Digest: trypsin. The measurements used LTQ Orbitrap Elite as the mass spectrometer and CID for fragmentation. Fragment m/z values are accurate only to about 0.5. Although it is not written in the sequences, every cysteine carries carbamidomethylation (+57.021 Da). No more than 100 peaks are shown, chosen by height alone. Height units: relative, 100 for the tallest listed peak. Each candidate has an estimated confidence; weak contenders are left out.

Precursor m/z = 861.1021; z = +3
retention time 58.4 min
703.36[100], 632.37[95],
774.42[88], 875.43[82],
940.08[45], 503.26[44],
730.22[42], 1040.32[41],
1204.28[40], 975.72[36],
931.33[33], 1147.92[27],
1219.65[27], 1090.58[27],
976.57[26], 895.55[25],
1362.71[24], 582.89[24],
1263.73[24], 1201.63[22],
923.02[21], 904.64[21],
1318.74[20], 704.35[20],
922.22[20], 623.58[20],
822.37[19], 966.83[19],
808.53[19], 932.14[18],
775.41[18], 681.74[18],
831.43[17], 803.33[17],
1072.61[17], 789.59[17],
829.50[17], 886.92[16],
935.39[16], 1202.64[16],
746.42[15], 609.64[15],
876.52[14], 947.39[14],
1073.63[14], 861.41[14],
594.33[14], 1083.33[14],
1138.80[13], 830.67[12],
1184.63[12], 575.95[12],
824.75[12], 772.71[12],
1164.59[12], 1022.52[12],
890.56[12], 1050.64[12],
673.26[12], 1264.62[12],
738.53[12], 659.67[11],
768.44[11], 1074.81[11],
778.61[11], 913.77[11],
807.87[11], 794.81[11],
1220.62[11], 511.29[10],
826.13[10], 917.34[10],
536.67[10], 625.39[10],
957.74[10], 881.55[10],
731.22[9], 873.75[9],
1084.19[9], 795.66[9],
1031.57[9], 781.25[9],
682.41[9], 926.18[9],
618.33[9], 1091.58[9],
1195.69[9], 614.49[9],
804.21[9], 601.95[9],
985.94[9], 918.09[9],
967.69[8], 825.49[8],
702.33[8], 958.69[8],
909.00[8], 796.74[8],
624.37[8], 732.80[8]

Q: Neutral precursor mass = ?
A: (m/z − 1.00728) × 3 = 2580.284 Da.

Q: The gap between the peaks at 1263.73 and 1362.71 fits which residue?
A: gap=98.98; residue=valine (V); residue mass=99.07

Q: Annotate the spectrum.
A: y4 at 503.26 | y5 at 632.37 | y6 at 703.36 | y7 at 774.42 | y8 at 875.43 | y9 at 976.57 | y10 at 1090.58 | y11 at 1219.65 | y12 at 1318.74 | b5 at 594.33 | b7 at 822.37 | b9 at 1050.64 | b10 at 1164.59 | b11 at 1263.73 | b12 at 1362.71 | b13²⁺ at 746.42 | b16²⁺ at 904.64 | b17²⁺ at 940.08 | b18²⁺ at 975.72 | b19²⁺ at 1040.32 | b22²⁺ at 1204.28 | y10-H2O at 1072.61 | y6 isotope at 704.35 | y7 isotope at 775.41 | y8 isotope at 876.52 | y10-H2O isotope at 1073.63 | y10 isotope at 1091.58 | y11 isotope at 1220.62 | b11 isotope at 1264.62

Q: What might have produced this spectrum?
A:
  LEHTINNLDNVVENTTAAESQIR, probability 99%

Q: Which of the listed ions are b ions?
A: b5, b7, b9, b10, b11, b12, b13, b16, b17, b18, b19 and b22.

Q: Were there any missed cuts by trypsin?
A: No missed sites.